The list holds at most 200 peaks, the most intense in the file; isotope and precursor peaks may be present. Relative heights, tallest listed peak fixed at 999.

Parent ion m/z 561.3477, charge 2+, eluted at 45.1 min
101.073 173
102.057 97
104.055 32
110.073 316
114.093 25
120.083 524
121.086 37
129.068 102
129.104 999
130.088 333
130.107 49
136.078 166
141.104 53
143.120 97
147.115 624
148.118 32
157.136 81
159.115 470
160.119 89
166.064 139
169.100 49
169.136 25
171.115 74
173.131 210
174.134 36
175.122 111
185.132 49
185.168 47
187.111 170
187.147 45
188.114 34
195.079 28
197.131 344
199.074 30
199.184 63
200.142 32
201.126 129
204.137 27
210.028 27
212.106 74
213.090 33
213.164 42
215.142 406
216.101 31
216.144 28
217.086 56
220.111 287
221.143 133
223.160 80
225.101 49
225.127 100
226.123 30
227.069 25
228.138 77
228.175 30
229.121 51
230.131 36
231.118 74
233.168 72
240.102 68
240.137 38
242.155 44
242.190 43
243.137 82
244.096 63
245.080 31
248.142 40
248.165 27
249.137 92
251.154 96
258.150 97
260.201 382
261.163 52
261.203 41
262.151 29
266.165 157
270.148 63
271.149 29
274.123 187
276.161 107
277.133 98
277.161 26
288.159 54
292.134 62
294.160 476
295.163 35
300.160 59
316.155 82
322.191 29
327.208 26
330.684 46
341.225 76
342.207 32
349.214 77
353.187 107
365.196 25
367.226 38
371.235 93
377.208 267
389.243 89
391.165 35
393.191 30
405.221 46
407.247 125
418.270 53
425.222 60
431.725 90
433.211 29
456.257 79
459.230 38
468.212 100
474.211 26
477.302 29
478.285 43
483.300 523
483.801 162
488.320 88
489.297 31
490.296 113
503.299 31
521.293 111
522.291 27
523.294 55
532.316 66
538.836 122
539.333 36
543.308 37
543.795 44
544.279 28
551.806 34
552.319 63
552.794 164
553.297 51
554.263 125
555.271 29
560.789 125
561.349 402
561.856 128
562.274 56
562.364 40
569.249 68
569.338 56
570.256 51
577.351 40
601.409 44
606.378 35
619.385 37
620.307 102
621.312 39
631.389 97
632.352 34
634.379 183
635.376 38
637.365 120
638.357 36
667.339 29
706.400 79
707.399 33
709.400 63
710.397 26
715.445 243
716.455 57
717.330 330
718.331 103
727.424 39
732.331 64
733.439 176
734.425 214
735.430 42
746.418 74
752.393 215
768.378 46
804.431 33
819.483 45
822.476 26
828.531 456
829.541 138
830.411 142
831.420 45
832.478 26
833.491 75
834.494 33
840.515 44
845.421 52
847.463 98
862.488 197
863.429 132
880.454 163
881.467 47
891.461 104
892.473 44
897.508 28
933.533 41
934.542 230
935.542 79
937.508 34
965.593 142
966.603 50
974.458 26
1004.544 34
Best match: [Carbamidomethyl]-VHINIVEIK - 85%; alternatively something else - 15%
Molecular formula: C51H88N14O14 | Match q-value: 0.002 | Neutral mass: 1120.681 Da
What each peak is: y1 +K (147.115); y2 +I (260.201); y3 +E (389.243); y4 +V (488.320); y6 +NI (715.445); y7 +I (828.531); y8 +H (965.593); y8^2 (483.300); b2 +[Carbamidomethyl]-VH (294.160); b3 +I (407.247); b4 +N (521.293); b5 +I (634.379); b6^2 +V (367.226); b7 +E (862.488); y1-17 (130.088); y2-18 (242.190); y3-18 (371.235); a1 (129.104); a2 (266.165); a5 (606.378); a7 (834.494); prec^2 (561.349); internal-NIV (327.208); internal-INI (341.225); internal-IVE (342.207); internal-HIN (365.196); internal-HINI (478.285); E immonium (102.057); H immonium (110.073); a1 isotope (130.107); y1 isotope (148.118); y2 isotope (261.203); b2 isotope (295.163); y8^2 isotope (483.801); b4 isotope (522.291); prec^2 isotope (561.856); y6 isotope (716.455); y7 isotope (829.541); y8 isotope (966.603)

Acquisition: Experimental condition: material: bacterial cells; medium: meat simulation medium; time: exponential growth phase. The protein sample was treated with trypsin for digestion. Run on Q Exactive HF-X, fragmented with HCD.